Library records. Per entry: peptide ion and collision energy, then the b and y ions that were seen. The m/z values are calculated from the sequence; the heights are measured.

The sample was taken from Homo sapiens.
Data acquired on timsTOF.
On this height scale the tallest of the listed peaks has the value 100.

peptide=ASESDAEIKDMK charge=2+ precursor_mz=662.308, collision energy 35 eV
278.153	68	y2+
288.119	44	b3+
375.151	21	b4+
393.180	24	y3+
490.178	23	b5+
521.275	57	y4+
634.359	73	y5+
690.258	32	b7+
763.402	32	y6+
803.342	48	b8+
834.439	47	y7+
949.466	32	y8+
1036.498	82	y9+
1046.464	100	b10+
1165.541	30	y10+

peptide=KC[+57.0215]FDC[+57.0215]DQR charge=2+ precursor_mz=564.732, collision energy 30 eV
289.133	100	b2+
303.178	74	y2+
418.204	31	y3+
551.228	54	b4+
578.235	55	y4+
693.262	92	y5+
826.286	31	b6+
840.331	46	y6+
954.344	32	b7+
1000.361	57	y7+

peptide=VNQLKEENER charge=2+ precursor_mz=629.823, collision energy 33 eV
304.162	32	y2+
342.177	19	b3+
418.204	46	y3+
547.247	35	y4+
676.290	100	y5+
712.399	17	b6+
804.385	60	y6+
917.469	37	y7+
1045.527	14	y8+
1084.527	22	b9+

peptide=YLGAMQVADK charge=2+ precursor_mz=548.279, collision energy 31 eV
277.155	14	b2+
333.177	13	y3+
334.176	16	b3+
405.213	12	b4+
432.245	13	y4+
536.254	16	b5+
560.304	14	y5+
691.344	17	y6+
762.381	14	y7+
763.381	12	b7+
819.403	100	y8+
834.418	9	b8+
932.487	15	y9+

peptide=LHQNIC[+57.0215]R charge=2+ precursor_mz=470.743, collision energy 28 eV
251.150	11	b2+
335.150	8	y2+
379.209	8	b3+
448.234	13	y3+
493.252	7	b4+
562.277	20	y4+
606.336	9	b5+
690.335	100	y5+
766.366	9	b6+
827.394	9	y6+

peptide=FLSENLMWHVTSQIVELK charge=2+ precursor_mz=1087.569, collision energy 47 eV
260.197	37	y2+
261.160	63	b2+
389.239	100	y3+
488.308	74	y4+
591.277	29	b5+
704.361	35	b6+
729.451	21	y6+
816.483	24	y7+
835.402	39	b7+
917.530	51	y8+
1016.599	46	y9+
1153.658	30	y10+
1158.540	35	b9+
1257.609	13	b10+
1339.737	44	y11+
1358.656	54	b11+
1686.831	23	b14+

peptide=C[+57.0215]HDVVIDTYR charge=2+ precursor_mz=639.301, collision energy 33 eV
298.097	46	b2+
413.124	26	b3+
439.230	61	y3+
512.192	67	b4+
554.257	44	y4+
611.261	49	b5+
667.341	100	y5+
766.409	23	y6+
839.372	32	b7+
865.478	26	y7+
940.419	28	b8+
980.505	48	y8+

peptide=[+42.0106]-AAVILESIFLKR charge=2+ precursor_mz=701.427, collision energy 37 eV
284.160	100	b3+
397.245	64	b4+
510.329	23	b5+
563.366	49	y4+
763.482	75	y6+
1005.609	52	y8+
1118.693	40	y9+

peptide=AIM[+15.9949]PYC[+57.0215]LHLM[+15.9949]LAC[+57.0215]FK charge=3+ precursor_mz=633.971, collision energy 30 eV
454.212	88	y3+
518.259	76	y8++
525.249	75	y4+
752.311	45	b6+
858.392	39	y13++
865.395	100	b7+
1035.511	36	y8+
1148.595	53	y9+

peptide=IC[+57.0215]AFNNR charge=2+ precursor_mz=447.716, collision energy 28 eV
345.159	22	b3+
403.205	10	y3+
492.228	11	b4+
550.273	14	y4+
606.270	13	b5+
621.310	100	y5+
781.341	9	y6+

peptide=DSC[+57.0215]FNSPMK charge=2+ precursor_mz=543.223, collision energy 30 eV
278.153	100	y2+
363.097	50	b3+
375.206	48	y3+
462.238	35	y4+
576.281	18	y5+
723.349	82	y6+
883.380	35	y7+
939.333	32	b8+

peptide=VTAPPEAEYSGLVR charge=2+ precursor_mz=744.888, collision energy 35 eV
272.160	31	b3+
444.293	75	y4+
466.266	35	b5+
531.325	41	y5+
595.309	74	b6+
666.346	49	b7+
694.388	33	y6+
795.388	57	b8+
823.431	52	y7+
894.468	47	y8+
1120.563	100	y10+
1217.616	55	y11+

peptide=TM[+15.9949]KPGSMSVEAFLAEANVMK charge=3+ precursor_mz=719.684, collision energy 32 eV
249.090	15	b2+
278.153	25	y2+
377.185	19	b3+
377.222	31	y3+
438.236	28	y8++
468.220	39	b9++
474.238	25	b4+
491.265	23	y4+
511.771	25	y9++
531.260	20	b5+
532.741	48	b10++
562.302	31	y5+
568.260	24	b11++
611.810	11	y11++
618.292	27	b6+
641.794	22	b12++
691.344	20	y6+
698.336	28	b13++
733.855	22	b14++
749.332	14	b7+
762.381	100	y7+
770.381	18	y14++
798.376	19	b15++
836.364	29	b8+
875.466	52	y8+
890.916	30	b17++
935.432	19	b9+
940.450	29	b18++
954.982	39	y18++
1005.970	13	b19++
1022.534	37	y9+
1093.571	13	y10+
1135.512	9	b11+
1222.614	10	y11+
1282.581	18	b12+
1395.665	10	b13+

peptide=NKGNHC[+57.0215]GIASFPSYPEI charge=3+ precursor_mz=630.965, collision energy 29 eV
261.145	58	y2+
358.197	82	y3+
521.261	42	y4+
551.268	52	b5+
593.775	64	b11++
608.293	29	y5+
642.301	69	b12++
685.817	57	b13++
705.345	44	y6+
711.299	81	b6+
767.349	100	b14++
768.321	79	b7+
815.875	34	b15++
880.396	52	b16++
881.405	63	b8+
939.446	24	y8+
952.442	24	b9+
1039.474	31	b10+
1186.542	26	b11+